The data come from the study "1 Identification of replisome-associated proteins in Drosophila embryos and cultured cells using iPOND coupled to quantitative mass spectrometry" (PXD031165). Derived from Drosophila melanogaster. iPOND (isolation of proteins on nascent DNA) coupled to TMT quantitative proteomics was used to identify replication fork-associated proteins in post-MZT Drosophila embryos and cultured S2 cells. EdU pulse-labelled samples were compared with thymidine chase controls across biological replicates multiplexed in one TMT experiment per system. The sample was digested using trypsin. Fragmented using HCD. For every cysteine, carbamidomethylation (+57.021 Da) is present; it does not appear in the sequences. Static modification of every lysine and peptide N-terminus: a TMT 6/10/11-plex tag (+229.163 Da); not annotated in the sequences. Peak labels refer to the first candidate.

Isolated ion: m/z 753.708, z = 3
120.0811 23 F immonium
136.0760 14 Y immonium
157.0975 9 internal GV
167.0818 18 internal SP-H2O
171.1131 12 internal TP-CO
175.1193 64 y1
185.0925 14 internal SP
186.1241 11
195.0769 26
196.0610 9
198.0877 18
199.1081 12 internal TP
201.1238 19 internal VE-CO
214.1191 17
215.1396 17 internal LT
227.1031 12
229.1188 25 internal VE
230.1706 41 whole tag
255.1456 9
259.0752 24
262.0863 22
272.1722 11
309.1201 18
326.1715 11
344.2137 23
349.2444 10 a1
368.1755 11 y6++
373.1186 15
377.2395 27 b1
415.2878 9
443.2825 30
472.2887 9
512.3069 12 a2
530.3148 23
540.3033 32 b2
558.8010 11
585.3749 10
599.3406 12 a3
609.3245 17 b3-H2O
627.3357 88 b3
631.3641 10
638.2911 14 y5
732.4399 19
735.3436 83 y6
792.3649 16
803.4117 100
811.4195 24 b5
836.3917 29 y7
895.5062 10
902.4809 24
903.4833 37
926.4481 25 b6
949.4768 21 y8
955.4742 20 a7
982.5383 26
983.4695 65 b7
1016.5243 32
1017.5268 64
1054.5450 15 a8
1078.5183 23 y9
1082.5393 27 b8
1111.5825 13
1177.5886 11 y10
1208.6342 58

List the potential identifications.
FYSPSDGVVELTPSNFDR - high

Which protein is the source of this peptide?
Protein disulfide-isomerase A6 homolog (CaBP1, Q9V438), residues 20 to 37.

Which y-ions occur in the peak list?
y1, y5, y6, y7, y8, y9 and y10.